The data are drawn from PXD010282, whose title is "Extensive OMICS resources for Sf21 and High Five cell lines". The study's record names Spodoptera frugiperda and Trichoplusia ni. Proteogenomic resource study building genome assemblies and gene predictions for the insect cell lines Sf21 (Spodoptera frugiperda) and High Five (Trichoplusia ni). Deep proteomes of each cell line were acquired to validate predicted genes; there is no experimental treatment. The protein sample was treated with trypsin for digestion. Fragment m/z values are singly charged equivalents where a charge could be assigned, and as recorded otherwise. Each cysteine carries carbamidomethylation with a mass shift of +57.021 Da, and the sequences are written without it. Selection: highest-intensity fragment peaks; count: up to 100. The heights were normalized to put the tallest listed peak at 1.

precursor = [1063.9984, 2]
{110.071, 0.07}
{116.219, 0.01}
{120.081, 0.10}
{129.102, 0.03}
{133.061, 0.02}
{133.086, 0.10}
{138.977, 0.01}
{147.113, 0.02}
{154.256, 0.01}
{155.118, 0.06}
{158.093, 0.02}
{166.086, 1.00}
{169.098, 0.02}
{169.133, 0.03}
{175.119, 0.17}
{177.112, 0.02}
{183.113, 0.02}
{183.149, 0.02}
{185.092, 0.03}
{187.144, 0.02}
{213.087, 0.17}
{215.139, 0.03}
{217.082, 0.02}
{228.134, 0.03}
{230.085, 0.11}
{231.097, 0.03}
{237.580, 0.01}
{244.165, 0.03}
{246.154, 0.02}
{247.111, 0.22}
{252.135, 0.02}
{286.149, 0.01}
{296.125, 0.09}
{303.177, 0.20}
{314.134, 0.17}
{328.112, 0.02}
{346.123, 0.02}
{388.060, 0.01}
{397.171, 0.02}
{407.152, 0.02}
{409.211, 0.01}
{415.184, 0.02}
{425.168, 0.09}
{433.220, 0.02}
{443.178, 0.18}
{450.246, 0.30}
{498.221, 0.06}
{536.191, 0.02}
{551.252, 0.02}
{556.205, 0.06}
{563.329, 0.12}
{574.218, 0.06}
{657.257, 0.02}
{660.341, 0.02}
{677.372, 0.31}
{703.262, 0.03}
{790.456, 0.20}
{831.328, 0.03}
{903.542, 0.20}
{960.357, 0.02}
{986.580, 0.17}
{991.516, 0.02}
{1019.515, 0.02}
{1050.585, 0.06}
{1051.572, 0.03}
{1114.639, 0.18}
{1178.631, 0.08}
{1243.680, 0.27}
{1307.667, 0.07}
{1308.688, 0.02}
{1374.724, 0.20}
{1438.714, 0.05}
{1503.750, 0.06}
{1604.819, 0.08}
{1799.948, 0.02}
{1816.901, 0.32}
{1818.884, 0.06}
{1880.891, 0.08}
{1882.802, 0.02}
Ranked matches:
1. VM(ox)PDTEMEQM(ox)LLNIFGAR, firm
PTMs: oxidation on M2 and oxidation on M10
Mass error: -1.1 ppm
Matched intensity: 63%
Bond coverage: 13 of 17
Measured neutral mass: 2125.982 Da
Order taken from the database: V1-M2, P3-E6
Ion assignments: 1816.901 y16-CH4SO+; 677.372 y6+; 450.246 y4+; 1243.680 y11-CH4SO+; 247.111 b2+; 790.456 y7+; 303.177 y3+; 903.542 y8+; 1374.724 y12-CH4SO+; 443.178 PDTE internal; 1114.639 y10-CH4SO+; 175.119 y1+; 314.134 PDT internal; 986.580 y9-CH4SO+; 563.329 y5+; 120.081 imm(F); 296.125 PDT-H2O internal; 1604.819 y14-CH4SO+; 1178.631 y10+; 1880.891 y16+; 1307.667 y11+; 574.218 PDTEM internal; 1503.750 y13-CH4SO+; 1050.585 y9+; 1438.714 y12+; 1051.572 y9+ isotope; 703.262 PDTEME internal; 183.113 b2-CH4SO+; 1308.688 y11+ isotope; 328.112 DTE-H2O internal; 433.220 y4-NH3+; 660.341 y6-NH3+; 246.154 y2+; 536.191 MEQM(ox) internal; 158.093 y1-NH3+; 346.123 DTE internal; 286.149 y3-NH3+